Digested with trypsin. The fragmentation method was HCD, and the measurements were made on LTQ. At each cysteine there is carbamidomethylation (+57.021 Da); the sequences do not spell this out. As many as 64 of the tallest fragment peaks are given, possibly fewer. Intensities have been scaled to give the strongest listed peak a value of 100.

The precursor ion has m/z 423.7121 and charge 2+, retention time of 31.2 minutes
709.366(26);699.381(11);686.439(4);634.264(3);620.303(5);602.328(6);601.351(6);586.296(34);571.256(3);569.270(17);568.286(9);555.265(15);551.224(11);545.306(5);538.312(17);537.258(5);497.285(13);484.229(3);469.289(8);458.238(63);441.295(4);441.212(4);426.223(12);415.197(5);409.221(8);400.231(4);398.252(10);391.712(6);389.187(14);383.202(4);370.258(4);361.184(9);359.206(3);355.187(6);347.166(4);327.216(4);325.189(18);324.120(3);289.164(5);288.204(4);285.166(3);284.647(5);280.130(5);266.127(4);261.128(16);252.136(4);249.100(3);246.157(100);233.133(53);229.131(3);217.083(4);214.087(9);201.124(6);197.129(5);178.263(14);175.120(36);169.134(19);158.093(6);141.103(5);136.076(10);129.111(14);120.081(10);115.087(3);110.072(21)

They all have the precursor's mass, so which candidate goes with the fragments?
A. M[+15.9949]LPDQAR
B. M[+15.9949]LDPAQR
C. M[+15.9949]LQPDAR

C; M[+15.9949]LQPDAR.

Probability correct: 99%
Ions assigned:
mz,ion
158.093,y1-17
175.120,y1
197.129,b2-64
229.131,y2-17
233.133,a2
246.157,y2
261.128,b2
284.647,y5-18^2
325.189,b3-64
361.184,y3
389.187,b3
391.712,p-64^2
415.197,p-17^2
441.212,y4-17
458.238,y4
568.286,y5-18
569.270,y5-17
586.296,y5
699.381,y6